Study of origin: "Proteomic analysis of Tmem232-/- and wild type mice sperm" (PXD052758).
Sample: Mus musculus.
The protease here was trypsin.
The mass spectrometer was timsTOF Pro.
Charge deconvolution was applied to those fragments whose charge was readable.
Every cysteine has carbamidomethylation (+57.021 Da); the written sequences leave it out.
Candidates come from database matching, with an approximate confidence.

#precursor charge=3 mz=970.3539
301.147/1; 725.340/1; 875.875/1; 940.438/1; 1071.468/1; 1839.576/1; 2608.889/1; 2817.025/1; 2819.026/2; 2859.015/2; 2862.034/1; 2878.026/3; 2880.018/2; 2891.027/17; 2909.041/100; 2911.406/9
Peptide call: GKDPCEEECP(+15.99)GSSMGYMSQSAQYEK and a calcium ion in place of two protons (+37.947 Da), position not fixed by the fragments
Certainty: 25%
Next best: GKDP(+15.99)CEEECPGSSMGYMSQSAQYEK + a calcium ion in place of two protons (+37.947 Da) (site open) 10%
Positional isomers that this scan does not fully resolve.
Measured neutral mass: 2908.040 Da
Assigned peaks under the best match: 725.340 y6, 940.438 y8, 1071.468 y9, 2608.889 y22, 301.147 b3, 2909.041 precursor